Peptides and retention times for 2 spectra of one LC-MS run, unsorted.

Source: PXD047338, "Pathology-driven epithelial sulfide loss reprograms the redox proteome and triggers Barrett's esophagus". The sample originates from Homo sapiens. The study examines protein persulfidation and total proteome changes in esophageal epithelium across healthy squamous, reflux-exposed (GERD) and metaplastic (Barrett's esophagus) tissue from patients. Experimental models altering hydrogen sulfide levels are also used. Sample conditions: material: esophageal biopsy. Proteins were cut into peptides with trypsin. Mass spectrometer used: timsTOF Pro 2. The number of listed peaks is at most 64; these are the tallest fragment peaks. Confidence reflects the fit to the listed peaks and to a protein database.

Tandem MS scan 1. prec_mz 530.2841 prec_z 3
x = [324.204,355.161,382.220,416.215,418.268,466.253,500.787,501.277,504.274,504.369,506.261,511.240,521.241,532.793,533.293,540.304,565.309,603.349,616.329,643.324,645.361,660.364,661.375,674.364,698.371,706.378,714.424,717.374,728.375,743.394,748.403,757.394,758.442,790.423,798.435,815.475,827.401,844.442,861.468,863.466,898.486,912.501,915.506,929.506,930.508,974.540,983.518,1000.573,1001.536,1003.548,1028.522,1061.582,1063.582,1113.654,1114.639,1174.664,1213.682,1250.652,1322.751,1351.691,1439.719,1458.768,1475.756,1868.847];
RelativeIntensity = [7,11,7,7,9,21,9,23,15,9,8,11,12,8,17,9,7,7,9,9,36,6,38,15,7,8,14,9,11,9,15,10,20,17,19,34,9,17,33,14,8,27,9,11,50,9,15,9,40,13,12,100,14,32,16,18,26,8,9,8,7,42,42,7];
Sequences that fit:
1. LEGDLSLAEKDVTAK - 0.99
Annotation:
| m/z | ion |
|---|---|
| 418.268 | y4+ |
| 533.293 | y5+ |
| 661.375 | y6+ |
| 790.423 | y7+ |
| 861.468 | y8+ |
| 974.540 | y9+ |
| 1061.582 | y10+ |
| 1174.664 | y11+ |
| 645.361 | y12++ |
| 1475.756 | y14+ |
| 728.375 | b7+ |
| 844.442 | y8-NH3+ |
tR = 56.2 min

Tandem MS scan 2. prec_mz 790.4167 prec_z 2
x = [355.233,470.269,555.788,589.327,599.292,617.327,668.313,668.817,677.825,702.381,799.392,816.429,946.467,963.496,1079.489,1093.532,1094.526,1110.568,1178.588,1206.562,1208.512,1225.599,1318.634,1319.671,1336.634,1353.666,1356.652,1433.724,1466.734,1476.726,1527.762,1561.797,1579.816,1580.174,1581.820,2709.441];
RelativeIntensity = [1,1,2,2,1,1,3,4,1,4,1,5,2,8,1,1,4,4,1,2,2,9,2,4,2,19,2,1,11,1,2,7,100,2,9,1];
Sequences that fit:
1. LLQDFFNGRDLNK - 0.99
Annotation:
| m/z | ion |
|---|---|
| 702.381 | y6+ |
| 816.429 | y7+ |
| 963.496 | y8+ |
| 1110.568 | y9+ |
| 555.788 | y9++ |
| 1225.599 | y10+ |
| 1353.666 | y11+ |
| 1466.734 | y12+ |
| 355.233 | b3+ |
| 617.327 | b5+ |
| 1319.671 | b11+ |
| 1433.724 | b12+ |
| 799.392 | y7-NH3+ |
| 946.467 | y8-NH3+ |
| 1093.532 | y9-NH3+ |
| 1336.634 | y11-NH3+ |
| 668.817 | y11-NH3++ |
| 1579.816 | prec+ |
tR = 78.3 min